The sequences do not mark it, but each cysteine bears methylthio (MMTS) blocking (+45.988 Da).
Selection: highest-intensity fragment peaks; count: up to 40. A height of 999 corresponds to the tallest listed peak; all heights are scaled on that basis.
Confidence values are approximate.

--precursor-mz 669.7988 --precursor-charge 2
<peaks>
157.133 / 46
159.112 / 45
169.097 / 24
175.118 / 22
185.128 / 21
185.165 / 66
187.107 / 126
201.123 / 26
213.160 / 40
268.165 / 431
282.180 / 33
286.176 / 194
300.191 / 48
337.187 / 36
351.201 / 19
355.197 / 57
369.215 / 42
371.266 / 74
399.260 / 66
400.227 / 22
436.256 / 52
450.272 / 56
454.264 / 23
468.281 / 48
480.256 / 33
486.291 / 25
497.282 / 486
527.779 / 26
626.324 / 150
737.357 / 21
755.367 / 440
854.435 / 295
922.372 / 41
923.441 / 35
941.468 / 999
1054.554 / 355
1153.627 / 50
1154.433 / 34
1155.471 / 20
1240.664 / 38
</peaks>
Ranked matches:
- AITMSEDEEWK [strong, 90%]
Mods: none
Molecular formula: C57H87N13O22S
Precursor error: +1.6 ppm
Matched intensity: 16%
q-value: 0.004
Protein match: Cytochrome P450 3A18 (Cyp3a18, Q64581)
Location: 117-127
Protein's organism: Rattus norvegicus
Precursor neutral mass: 1337.583 Da
Labelled peaks:
- 268.165: b3-H2O
- 286.176: b3
- 157.133: a2
- 922.372: y7
- 185.128: b2
Probably co-isolated: VSVISVEEPPQR (2+, m/z 670.37): y1 175.118, b2 187.107, b4 399.260, y3 400.227, b5 486.291, y4 497.282, y5 626.324, y6 755.367, y7 854.435, y8 941.468, y9 1054.554, y10 1153.627

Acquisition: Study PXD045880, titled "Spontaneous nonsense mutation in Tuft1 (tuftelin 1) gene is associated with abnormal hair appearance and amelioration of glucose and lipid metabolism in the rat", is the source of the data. Sample from Rattus norvegicus. The study asks how a spontaneous nonsense mutation in the Tuft1 gene, found in the BXH6 recombinant inbred rat strain, affects glucose and lipid metabolism. Liver proteomes of four wild-type and four Tuft1 mutant BXH6 rats were compared by label-free DDA proteomics. Liver powder solubilised in 1% SDS, reduced with TCEP, alkylated with MMTS, SP4 cleanup, Lys-C/trypsin digestion, C18 desalting; 50 cm C18 nanoLC, 120 min gradient, Orbitrap Exploris 480 DDA with FAIMS (-40/-60 V). The sample: strain: BXH6 recombinant inbred; material: liver; genotype: Tuft1 nonsense mutant. Proteolysis: trypsin. Acquisition details: instrument Orbitrap Exploris 480, fragmentation HCD.